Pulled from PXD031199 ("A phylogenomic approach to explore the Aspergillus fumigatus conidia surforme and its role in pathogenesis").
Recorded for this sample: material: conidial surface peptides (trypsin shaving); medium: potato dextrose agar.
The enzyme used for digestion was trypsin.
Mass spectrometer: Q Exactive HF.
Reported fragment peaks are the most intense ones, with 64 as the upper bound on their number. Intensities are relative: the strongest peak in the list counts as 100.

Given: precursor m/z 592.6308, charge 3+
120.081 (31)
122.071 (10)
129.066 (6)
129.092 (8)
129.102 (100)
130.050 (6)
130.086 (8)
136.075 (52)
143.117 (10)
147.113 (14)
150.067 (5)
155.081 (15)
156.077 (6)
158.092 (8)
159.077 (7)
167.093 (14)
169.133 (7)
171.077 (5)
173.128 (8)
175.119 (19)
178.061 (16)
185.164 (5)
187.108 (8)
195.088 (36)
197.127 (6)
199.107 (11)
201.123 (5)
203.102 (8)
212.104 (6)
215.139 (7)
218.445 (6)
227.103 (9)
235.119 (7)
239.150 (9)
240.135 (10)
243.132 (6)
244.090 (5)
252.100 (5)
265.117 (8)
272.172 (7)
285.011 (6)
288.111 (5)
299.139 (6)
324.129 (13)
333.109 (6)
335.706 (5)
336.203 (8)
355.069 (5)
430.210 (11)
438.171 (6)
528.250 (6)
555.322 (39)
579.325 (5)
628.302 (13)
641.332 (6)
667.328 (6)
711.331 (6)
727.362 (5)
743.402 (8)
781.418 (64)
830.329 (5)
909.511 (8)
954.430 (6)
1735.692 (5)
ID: GHENPGFQKPEPVRPS - 90%
Monoisotopic mass: 1774.8751 Da; Share of listed intensity explained: 31%; Backbone bonds with an ion: 7 of 15; Order not fixed by the main ion series: G1-H2, P5-Q8, P10-E11, P12-R14, P15-S16
Ion assignments:
120.081 (31) = immonium F
122.071 (10) = n/a
129.066 (6) = n/a
129.092 (8) = n/a
129.102 (100) = n/a
130.050 (6) = n/a
130.086 (8) = n/a
136.075 (52) = n/a
143.117 (10) = n/a
147.113 (14) = n/a
150.067 (5) = n/a
155.081 (15) = n/a
156.077 (6) = n/a
158.092 (8) = n/a
159.077 (7) = n/a
167.093 (14) = a(2)+
169.133 (7) = n/a
171.077 (5) = n/a
173.128 (8) = n/a
175.119 (19) = n/a
178.061 (16) = n/a
185.164 (5) = n/a
187.108 (8) = n/a
195.088 (36) = b(2)+
197.127 (6) = n/a
199.107 (11) = n/a
201.123 (5) = n/a
203.102 (8) = y(2)+
212.104 (6) = n/a
215.139 (7) = n/a
218.445 (6) = n/a
227.103 (9) = n/a
235.119 (7) = n/a
239.150 (9) = n/a
240.135 (10) = n/a
243.132 (6) = n/a
244.090 (5) = n/a
252.100 (5) = n/a
265.117 (8) = n/a
272.172 (7) = n/a
285.011 (6) = n/a
288.111 (5) = b(6)-NH3++
299.139 (6) = n/a
324.129 (13) = b(3)+
333.109 (6) = n/a
335.706 (5) = n/a
336.203 (8) = n/a
355.069 (5) = n/a
430.210 (11) = int PGFQ
438.171 (6) = b(4)+
528.250 (6) = n/a
555.322 (39) = y(5)+
579.325 (5) = int PEPVR
628.302 (13) = n/a
641.332 (6) = n/a
667.328 (6) = n/a
711.331 (6) = n/a
727.362 (5) = n/a
743.402 (8) = n/a
781.418 (64) = y(7)+
830.329 (5) = n/a
909.511 (8) = y(8)+
954.430 (6) = n/a
1735.692 (5) = n/a